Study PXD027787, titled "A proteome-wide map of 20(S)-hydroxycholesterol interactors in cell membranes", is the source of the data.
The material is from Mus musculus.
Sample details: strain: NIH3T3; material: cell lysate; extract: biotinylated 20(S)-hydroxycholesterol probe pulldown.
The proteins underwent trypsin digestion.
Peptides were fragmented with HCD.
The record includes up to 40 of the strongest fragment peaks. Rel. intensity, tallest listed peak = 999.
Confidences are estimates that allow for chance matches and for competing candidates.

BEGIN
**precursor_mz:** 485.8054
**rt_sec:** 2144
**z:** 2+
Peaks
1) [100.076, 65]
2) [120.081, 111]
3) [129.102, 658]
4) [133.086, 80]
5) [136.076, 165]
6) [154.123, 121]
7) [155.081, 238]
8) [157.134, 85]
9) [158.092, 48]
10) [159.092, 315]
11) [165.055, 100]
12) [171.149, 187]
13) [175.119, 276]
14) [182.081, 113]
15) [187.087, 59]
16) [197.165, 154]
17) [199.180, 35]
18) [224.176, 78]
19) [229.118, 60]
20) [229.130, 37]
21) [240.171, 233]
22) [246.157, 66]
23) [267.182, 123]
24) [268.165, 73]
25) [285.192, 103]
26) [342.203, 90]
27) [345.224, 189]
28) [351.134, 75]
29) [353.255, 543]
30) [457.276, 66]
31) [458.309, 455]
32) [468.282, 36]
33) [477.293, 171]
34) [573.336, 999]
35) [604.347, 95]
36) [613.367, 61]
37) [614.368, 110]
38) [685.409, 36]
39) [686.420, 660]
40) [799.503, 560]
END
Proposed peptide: [Carbamyl]-KLLDIVAR (90%)
Modified residues: carbamylation on the N-terminus
Theoretical neutral mass: 969.5971 Da
Mass error: -0.9 ppm
Explained intensity: 51%
Species: Mus musculus
Residues the ladder does not order: none
Fragment matches: 158.092 -> y1-NH3, 175.119 -> y1, 229.118 -> internal LD, 229.130 -> y2-NH3, 246.157 -> y2, 267.182 -> b2-H2O, 268.165 -> b2-NH3, 285.192 -> b2, 342.203 -> internal LLD, 345.224 -> y3, 458.309 -> y4, 477.293 -> precursor-NH3++, 573.336 -> y5, 686.420 -> y6, 799.503 -> y7